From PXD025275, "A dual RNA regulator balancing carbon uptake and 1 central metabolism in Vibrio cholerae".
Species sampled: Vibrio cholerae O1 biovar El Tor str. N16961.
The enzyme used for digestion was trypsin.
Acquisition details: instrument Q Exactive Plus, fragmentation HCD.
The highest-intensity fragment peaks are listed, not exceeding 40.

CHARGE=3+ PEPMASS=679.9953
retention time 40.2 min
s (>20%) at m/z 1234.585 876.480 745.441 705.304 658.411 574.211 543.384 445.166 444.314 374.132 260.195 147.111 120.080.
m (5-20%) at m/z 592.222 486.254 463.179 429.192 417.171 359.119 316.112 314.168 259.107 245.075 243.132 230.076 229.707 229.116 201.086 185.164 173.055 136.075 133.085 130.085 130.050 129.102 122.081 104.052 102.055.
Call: EFDAELVGGDEMSDVALLK
Est. probability: 0.99
Formula: C88H140N20O33S
Calculated monoisotopic mass: 2036.9612 Da
Error: +1.4 ppm
Share of listed intensity explained: 87%
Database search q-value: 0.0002
Source protein: peptidase Do (VC_0566, Q9KUF5)
Location: 127-145
Precursor neutral mass: 2036.964 Da
Order taken from the database: E1-A4, G8-E11, A16-L17
Peak annotations: a1 102.055; Imm-M 104.052; Imm-F 120.080; y1-18 129.102; y1-17 130.085; y1 147.111; internal GD 173.055; internal AE 201.086; internal GGD 230.076; internal EL 243.132; internal DE 245.075; b2-18 259.107; y2 260.195; internal AEL 314.168; internal DAE 316.112; internal GGDE 359.119; b3-18 374.132; internal DAEL 429.192; y4 444.314; b4-18 445.166; b4 463.179; y5 543.384; b5-18 574.211; b5 592.222; y6 658.411; b6 705.304; y7 745.441; y8 876.480; y12 1234.585